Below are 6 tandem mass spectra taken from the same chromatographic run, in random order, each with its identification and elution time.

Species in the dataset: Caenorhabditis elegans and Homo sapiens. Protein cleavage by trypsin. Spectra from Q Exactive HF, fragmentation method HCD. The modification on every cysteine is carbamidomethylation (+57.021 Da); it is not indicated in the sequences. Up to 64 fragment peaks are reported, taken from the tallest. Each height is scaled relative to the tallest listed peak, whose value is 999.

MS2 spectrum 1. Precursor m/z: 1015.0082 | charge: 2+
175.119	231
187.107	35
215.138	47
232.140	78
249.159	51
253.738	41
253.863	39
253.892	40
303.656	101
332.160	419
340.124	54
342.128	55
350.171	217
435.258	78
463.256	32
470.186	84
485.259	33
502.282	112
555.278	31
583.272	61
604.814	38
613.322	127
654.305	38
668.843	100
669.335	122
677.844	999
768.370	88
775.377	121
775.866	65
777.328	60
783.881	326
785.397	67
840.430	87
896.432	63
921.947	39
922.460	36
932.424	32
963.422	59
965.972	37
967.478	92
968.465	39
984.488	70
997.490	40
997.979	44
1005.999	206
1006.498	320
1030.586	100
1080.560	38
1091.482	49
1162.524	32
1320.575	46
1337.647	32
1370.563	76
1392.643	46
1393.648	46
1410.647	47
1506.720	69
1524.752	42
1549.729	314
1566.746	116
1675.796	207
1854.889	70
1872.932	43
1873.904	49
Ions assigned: 175.119 y1 +R; 502.282 y4 +NGR; 785.397 y7 +GPE; 984.488 y9 +AQ; 613.322 y11 2+ +QI; 677.844 y12 2+ +E; 1566.746 y14 +PD; 783.881 y14 2+; 840.430 y15 2+ +I; 921.947 y16 2+ +Y; 187.107 b2 +VS; 350.171 b3 +Y; 463.256 b4 +I; 932.424 b8; 1854.889 b17; 485.259 y4-NH3; 768.370 y7-NH3; 896.432 y8-NH3; 967.478 y9-NH3; 1080.560 y10-NH3; 604.814 y11-NH3 2+; 1337.647 y12-NH3; 668.843 y12-H2O 2+; 669.335 y12-NH3 2+; 1549.729 y14-NH3; 775.377 y14-NH3 2+; 332.160 b3-H2O; 435.258 a4; 1005.999 prec-H2O 2+; 1006.498 prec-NH3 2+; 342.128 int PDE; 470.186 int PDEQ; 583.272 int PDEQI; 654.305 int PDEQIA
Possible sequences:
1) VSYIPDEQIAQGPENGRR (very high, 99%)
Recorded at 54.5 min

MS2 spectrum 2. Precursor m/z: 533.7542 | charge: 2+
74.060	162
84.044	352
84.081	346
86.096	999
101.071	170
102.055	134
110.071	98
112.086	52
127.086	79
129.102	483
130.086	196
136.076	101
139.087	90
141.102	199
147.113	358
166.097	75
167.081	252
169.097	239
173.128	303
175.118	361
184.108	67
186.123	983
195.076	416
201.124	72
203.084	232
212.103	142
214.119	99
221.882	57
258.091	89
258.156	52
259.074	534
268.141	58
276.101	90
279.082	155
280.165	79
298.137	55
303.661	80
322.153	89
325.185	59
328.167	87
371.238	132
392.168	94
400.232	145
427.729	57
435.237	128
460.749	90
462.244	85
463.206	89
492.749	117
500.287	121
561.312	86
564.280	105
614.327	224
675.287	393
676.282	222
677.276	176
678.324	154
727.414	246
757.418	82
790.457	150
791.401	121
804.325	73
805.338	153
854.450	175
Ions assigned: 175.118 y1 +R; 322.153 y2 +M[+15.9949]; 435.237 y3 +L; 564.280 y4 +E; 678.324 y5 +N; 791.401 y6 +L; 276.101 b2 +QM[+15.9949]; 258.156 y2-CH4SO; 371.238 y3-CH4SO; 614.327 y5-CH4SO; 212.103 b2-CH4SO; 258.091 b2-H2O; 259.074 b2-NH3; 325.185 b3-CH4SO; 101.071 a1; 84.044 immonium E-H2O; 86.096 immonium L/I; 102.055 immonium E; 112.086 immonium R-NH3
Possible sequences:
1) QM[+15.9949]LNELM[+15.9949]R (very high, 99%)
Recorded at 28.7 min

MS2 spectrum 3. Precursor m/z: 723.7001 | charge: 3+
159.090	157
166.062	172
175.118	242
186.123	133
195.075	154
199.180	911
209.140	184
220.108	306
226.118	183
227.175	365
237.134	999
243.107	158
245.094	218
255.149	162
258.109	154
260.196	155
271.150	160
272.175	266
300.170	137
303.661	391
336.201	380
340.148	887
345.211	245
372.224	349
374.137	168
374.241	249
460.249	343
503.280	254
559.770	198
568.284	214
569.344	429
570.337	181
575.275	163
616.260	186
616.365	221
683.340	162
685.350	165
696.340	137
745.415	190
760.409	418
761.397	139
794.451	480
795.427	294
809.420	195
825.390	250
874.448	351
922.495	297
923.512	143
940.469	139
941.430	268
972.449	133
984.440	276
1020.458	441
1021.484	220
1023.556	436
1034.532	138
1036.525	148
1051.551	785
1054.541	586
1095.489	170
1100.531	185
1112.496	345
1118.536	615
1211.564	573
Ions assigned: 260.196 y2 +LK; 374.241 y3 +N; 503.280 y4 +E; 616.365 y5 +I; 745.415 y6 +E; 874.448 y7 +E; 1021.484 y8 +M[+15.9949]; 1118.536 y9 +P; 559.770 y9 2+; 227.175 b2 +IL; 569.344 b5 +ARD; 794.451 b7 +PQ; 922.495 b8 +Q; 1051.551 b9 +E; 300.170 y5-NH3 2+; 1054.541 y9-CH4SO; 1100.531 y9-H2O; 1034.532 b9-NH3; 825.390 b14-NH3 2+; 199.180 a2; 1023.556 a9; 374.137 int EPM[+15.9949]; 616.260 int PM[+15.9949]EEI
Possible sequences:
1) ILARDPQQEPM[+15.9949]EEIENLK (very high, 99%)
Recorded at 57.1 min

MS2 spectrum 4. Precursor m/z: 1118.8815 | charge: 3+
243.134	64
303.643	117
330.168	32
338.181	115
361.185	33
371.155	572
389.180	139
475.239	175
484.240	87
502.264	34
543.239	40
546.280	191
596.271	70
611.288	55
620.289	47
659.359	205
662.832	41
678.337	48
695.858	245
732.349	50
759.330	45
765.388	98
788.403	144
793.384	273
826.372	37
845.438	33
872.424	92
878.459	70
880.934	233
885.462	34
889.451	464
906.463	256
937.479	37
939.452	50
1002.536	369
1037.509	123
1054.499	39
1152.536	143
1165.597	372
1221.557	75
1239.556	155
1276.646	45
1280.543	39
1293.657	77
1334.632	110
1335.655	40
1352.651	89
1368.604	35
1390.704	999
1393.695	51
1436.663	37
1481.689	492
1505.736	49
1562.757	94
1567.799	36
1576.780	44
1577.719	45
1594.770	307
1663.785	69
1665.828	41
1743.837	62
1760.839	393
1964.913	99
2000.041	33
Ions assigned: 338.181 y2 +YR; 475.239 y3 +H; 546.280 y4 +A; 659.359 y5 +L; 788.403 y6 +E; 889.451 y7 +T; 1002.536 y8 +L; 1165.597 y9 +Y; 1293.657 y10 +Q; 1390.704 y11 +P; 695.858 y11 2+; 1505.736 y12 +D; 1562.757 y13 +G; 1663.785 y14 +T; 1760.839 y15 +P; 880.934 y15 2+; 937.479 y16 2+ +L; 543.239 b5; 793.384 b7 +LH; 906.463 b8 +I; 1037.509 b9 +M; 1152.536 b10 +D; 1239.556 b11 +S; 620.289 b11 2+; 1352.651 b12 +L; 1481.689 b13 +E; 1594.770 b14 +L; 1964.913 b18; 872.424 y7-NH3; 1276.646 y10-NH3; 1743.837 y15-NH3; 1221.557 b11-H2O; 611.288 b11-H2O 2+; 1334.632 b12-H2O; 732.349 b13-H2O 2+; 1576.780 b14-H2O; 765.388 a7; 243.134 int LE; 330.168 int SLE; 371.155 int PTGD; 389.180 int PQY; 502.264 int PQYL
Possible sequences:
1) LAQDDLHIMDSLELPTGDPQYLTELAHYR (very high, 99%)
Recorded at 119.1 min

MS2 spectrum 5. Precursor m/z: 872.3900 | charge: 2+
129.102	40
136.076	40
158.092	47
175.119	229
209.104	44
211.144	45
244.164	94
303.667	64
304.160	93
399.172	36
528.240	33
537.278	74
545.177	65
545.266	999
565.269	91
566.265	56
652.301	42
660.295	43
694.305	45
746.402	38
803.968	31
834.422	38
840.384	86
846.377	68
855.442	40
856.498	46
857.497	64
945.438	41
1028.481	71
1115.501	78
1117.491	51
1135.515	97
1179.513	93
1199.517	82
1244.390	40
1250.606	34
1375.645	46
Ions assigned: 175.119 y1 +R; 304.160 y2 +E; 545.266 y5 +PSG; 660.295 y6 +D; 846.377 y7 +W; 945.438 y8 +V; 1179.513 y10 +SM[+15.9949]; 694.305 y12 2+ +AH; 565.269 b6; 652.301 b7 +S; 1199.517 b11; 158.092 y1-NH3; 528.240 y5-NH3; 1028.481 y9-CH4SO; 1135.515 b11-CH4SO; 537.278 a6; 209.104 int AH
Possible sequences:
1) LGGEAHSM[+15.9949]VWDPSGER (very high, 99%)
Recorded at 40.9 min

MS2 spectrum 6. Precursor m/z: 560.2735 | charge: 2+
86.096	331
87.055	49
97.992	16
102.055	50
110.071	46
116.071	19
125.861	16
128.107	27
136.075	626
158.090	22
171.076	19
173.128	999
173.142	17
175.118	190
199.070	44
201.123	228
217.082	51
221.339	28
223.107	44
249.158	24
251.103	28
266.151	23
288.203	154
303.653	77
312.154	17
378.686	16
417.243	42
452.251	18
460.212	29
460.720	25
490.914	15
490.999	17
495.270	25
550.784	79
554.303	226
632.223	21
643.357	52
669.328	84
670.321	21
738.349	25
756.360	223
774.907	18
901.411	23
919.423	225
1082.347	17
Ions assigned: 175.118 y1 +R; 288.203 y2 +L; 417.243 y3 +E; 554.303 y4 +H; 669.328 y5 +D; 756.360 y6 +S; 378.686 y6 2+; 919.423 y7 +Y; 460.212 y7 2+; 201.123 b2 +SL; 158.090 y1-NH3; 738.349 y6-H2O; 901.411 y7-H2O; 173.128 a2; 223.107 int YS-CO; 251.103 int YS; 86.096 immonium L/I; 102.055 immonium E; 110.071 immonium H; 136.075 immonium Y
Possible sequences:
1) SLYSDHELR (very high, 99%)
Recorded at 29.6 min